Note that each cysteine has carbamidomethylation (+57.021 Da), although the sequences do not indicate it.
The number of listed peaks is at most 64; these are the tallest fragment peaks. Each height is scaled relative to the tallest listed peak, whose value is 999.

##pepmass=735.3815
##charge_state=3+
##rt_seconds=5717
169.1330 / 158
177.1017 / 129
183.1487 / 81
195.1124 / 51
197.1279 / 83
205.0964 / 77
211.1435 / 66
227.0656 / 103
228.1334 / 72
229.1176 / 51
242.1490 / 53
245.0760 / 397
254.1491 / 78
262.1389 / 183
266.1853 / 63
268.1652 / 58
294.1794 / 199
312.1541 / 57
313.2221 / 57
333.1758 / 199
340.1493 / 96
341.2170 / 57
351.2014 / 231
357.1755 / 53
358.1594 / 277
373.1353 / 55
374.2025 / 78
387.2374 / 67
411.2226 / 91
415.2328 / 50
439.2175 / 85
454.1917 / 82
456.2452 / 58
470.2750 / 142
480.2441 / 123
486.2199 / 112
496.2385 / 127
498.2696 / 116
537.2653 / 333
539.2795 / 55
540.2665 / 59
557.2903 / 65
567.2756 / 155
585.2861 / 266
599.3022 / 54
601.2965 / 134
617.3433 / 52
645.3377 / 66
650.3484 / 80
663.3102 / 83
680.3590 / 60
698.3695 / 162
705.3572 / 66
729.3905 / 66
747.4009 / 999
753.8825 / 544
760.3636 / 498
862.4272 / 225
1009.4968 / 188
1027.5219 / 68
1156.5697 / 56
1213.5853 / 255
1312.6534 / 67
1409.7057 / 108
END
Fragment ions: 262.1389 [y2 +DK], 333.1758 [y3 +A], 480.2441 [y4 +F], 537.2653 [y5 +G], 650.3484 [y6 +L], 747.4009 [y7 +P], 374.2025 [y7++], 862.4272 [y8 +D], 1009.4968 [y9 +F], 1156.5697 [y10 +F], 1213.5853 [y11 +G], 1312.6534 [y12 +V], 1409.7057 [y13 +P], 705.3572 [y13++], 753.8825 [y14++ +P], 245.0760 [b2 +ED], 358.1594 [b3 +L], 585.2861 [b6 +VGA], 698.3695 [b7 +I], 227.0656 [b2-H2O], 340.1493 [b3-H2O], 439.2175 [b4-H2O], 496.2385 [b5-H2O], 567.2756 [b6-H2O], 680.3590 [b7-H2O], 557.2903 [a6], 169.1330 [internal-PV-CO], 177.1017 [internal-GF-CO], 183.1487 [internal-IP-CO], 195.1124 [internal-PP], 197.1279 [internal-PV], 205.0964 [internal-GF], 211.1435 [internal-IP], 228.1334 [internal-VGA], 229.1176 [internal-DL], 242.1490 [internal-GAI], 254.1491 [internal-PVG], 268.1652 [internal-PLG], 294.1794 [internal-PPV], 341.2170 [internal-LVGA], 351.2014 [internal-PPVG], 415.2328 [internal-PLGF], 498.2696 [internal-PPVGF], 601.2965 [internal-PLGFAD], 645.3377 [internal-PPVGFF], 663.3102 [internal-PVGFFD]
Top hit: EDLVGAIPPVGFFDPLGFADK
ID confidence: firm
Alternatives: n/a
Molecular formula: C105H154N22O30
Theoretical neutral mass: 2203.1201 Da
Precursor mass error: +1.2 ppm
Backbone bonds with an ion: 16 of 20
Neutral mass: 2203.123 Da
Order not shown by the fragments: E1-D2, V4-A6, D20-K21

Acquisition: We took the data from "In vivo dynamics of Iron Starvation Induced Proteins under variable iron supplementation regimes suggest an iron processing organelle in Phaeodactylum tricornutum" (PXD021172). Origin (species): Phaeodactylum tricornutum. Sample details: material: cells. Digestion protease: trypsin. Note that the instrument was Q Exactive Plus.